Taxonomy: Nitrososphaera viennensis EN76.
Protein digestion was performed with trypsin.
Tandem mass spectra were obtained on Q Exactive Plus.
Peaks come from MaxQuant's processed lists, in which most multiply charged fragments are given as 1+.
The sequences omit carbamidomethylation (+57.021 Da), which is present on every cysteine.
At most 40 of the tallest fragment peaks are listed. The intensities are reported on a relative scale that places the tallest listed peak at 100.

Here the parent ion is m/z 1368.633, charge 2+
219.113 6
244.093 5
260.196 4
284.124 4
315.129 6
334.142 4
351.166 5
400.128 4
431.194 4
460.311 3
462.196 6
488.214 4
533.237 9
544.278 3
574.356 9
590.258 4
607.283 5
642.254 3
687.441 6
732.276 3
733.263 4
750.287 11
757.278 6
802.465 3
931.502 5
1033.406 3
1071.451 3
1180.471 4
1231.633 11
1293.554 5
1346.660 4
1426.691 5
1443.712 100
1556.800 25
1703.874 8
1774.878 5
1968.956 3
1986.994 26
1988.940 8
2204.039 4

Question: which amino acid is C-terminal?
The residue is lysine (K).

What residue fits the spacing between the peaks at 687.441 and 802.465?
For a gap of 115.024, the match is aspartate (D), with residue mass 115.027.

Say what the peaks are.
- y(2)+ +LK, 260.20
- y(4)+ +SI, 460.31
- y(5)+ +N, 574.36
- y(6)+ +I, 687.44
- y(7)+ +D, 802.47
- y(8)+ +E, 931.50
- y(10)+ +NW, 1231.63
- y(11)+ +D, 1346.66
- y(12)+ +P, 1443.71
- y(13)+ +L, 1556.80
- y(14)+ +F, 1703.87
- y(17)+ +PDA, 1986.99
- y(19)+ +GC, 2204.04
- b(2)+ +FA, 219.11
- b(3)+ +D, 334.14
- b(4)+ +Q, 462.20
- b(5)+ +A, 533.24
- b(6)+ +G, 590.26
- b(7)+ +C, 750.29
- b(10)+ +PDA, 1033.41
- b(11)+ +F, 1180.47
- b(12)+ +L, 1293.55
- y(12)-NH3+, 1426.69
- y(17)-H2O+, 1968.96
- b(7)-H2O+, 732.28
- b(7)-NH3+, 733.26
- int. DQ, 244.09
- int. PDA, 284.12
- int. ADQ, 315.13
- int. PDAF, 431.19
- int. PDAFL, 544.28
- int. PDNWE, 642.25
- int. PDNWED, 757.28

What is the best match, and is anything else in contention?
FADQAGCPDAFLPDNWEDINSILK
How sure: almost certain

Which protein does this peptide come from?
Ferritin, Dps family protein (dps3, A0A060HM71), residues 101 to 124.

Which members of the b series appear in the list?
b2, b3, b4, b5, b6, b7, b10, b11 and b12.